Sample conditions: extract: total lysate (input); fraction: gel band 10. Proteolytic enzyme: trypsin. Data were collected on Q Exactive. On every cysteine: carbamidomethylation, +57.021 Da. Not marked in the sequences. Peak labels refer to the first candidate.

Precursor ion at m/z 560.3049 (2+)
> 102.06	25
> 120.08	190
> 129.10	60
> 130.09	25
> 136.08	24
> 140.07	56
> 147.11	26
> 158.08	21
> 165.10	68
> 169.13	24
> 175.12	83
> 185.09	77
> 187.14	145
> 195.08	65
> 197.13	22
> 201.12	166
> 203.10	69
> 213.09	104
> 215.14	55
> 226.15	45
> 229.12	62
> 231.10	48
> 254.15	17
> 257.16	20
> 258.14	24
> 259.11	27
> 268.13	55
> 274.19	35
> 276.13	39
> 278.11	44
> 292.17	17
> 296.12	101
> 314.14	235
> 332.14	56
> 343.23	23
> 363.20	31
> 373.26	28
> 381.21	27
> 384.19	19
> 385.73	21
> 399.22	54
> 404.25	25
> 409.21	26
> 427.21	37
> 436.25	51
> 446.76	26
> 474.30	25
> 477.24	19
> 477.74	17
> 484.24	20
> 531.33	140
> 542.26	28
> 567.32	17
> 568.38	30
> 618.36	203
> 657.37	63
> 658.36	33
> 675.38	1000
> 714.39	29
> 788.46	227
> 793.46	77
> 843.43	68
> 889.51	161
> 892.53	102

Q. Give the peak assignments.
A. y7 675.38, b3-H2O 314.14, y8 788.46, y6 618.36, TV internal 201.12, y9 889.51, TL-CO internal 187.14, y5 531.33, b2-H2O 213.09, y1 175.12, a2 203.10, y7-H2O 657.37, b3 332.14, TL internal 215.14, y9-H2O++ 436.25, b2 231.10, b4-H2O 427.21, y2 274.19, y3 373.26, y4 474.30, a1 102.06, LGS internal 258.14, TL-H2O internal 197.13, y8-H2O++ 385.73, y2-NH3 257.16, b5-H2O 484.24

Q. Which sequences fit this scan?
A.
1. ETTLGSGTVVR - 0.99

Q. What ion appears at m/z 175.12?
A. Ion: y1. m/z: 175.12. Corresponds to the last residue (R), charge 1+.

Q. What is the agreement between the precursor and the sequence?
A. The error is +1.9 ppm, given a calculated m/z of 560.3039.

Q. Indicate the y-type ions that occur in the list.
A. y1, y2, y3, y4, y5, y6, y7, y8 and y9.